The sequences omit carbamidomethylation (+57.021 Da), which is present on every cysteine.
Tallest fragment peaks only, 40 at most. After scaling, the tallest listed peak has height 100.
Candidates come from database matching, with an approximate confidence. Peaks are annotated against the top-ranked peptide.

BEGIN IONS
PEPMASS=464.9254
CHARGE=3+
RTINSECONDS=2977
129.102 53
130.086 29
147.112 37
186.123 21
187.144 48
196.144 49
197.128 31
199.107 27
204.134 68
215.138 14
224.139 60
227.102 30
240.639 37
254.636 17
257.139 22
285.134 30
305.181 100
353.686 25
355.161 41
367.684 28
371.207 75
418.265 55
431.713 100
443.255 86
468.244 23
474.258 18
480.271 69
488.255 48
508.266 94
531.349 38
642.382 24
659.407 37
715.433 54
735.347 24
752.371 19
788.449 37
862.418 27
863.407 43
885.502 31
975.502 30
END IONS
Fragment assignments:
y1-18	129.102
y1-17	130.086
y1	147.112
y2-18	186.123
y2	204.134
y3	305.181
y4	418.265
b8^2	488.255
b8	975.502
Best match: KQCTRVTTLTGK [90%]
Modified residues: only the fixed ones | Molecular formula: C57H105N19O19S | Calculated mass: 1391.7555 Da | Source protein: Dual specificity protein phosphatase 19 (DUSP19, A0A096N0G3) | Residues whose order the peaks leave open: K1-T8

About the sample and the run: Experimental condition: organism: Papio (baboon). Enzyme used for proteolysis: trypsin. Instrument = Orbitrap Fusion Lumos; fragmentation = HCD.